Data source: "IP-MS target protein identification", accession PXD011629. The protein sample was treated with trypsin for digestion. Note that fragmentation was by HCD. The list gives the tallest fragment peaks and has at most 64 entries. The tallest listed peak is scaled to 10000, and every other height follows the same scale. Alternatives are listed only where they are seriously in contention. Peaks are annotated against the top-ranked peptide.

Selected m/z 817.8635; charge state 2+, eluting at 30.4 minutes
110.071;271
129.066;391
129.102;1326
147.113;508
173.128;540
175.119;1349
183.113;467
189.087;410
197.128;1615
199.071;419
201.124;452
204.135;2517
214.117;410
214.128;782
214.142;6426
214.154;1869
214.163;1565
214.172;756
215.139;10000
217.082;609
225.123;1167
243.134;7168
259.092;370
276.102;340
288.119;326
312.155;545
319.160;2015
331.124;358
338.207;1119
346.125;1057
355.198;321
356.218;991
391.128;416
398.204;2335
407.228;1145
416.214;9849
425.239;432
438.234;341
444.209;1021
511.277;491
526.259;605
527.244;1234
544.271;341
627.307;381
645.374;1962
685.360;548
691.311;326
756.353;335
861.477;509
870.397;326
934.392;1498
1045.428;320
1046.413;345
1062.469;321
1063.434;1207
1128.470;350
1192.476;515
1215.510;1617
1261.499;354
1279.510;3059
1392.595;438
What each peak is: 147.113 is y1 | 204.135 is y2 | 319.160 is y3 | 416.214 is y4 | 544.271 is y5 | 691.311 is y6 | 934.392 is y8 | 1063.434 is y9 | 1192.476 is y10 | 1279.510 is y11 | 1392.595 is y12 | 243.134 is b2 | 356.218 is b3 | 129.102 is y1-18 | 398.204 is y4-18 | 527.244 is y5-17 | 627.307 is y6-64 | 756.353 is y7-64 | 870.397 is y8-64 | 1045.428 is y9-18 | 1046.413 is y9-17 | 1215.510 is y11-64 | 1261.499 is y11-18 | 225.123 is b2-18 | 338.207 is b3-18 | 425.239 is b4-18 | 215.139 is a2 | 173.128 is LS-28 internal | 183.113 is LS-18 internal | 189.087 is SE-28 internal | 199.071 is SE-18 internal | 201.124 is LS internal | 217.082 is SE internal | 259.092 is EE internal | 276.102 is M(+15.99)Q internal | 346.125 is SEE internal | 391.128 is NEM(+15.99) internal
Possible sequences:
1. EILSEENEM(+15.99)QPN(+0.98)GK [almost certain, 99%]
PTMs: oxidation on M9 and deamidation on N12
From protein: Long-chain-fatty-acid--CoA ligase 4 (ACSL4, O60488)
Location: 100-113
Taxon: Homo sapiens
Neutral mass: 1633.712 Da
Order taken from the database: E1-I2, N7-E8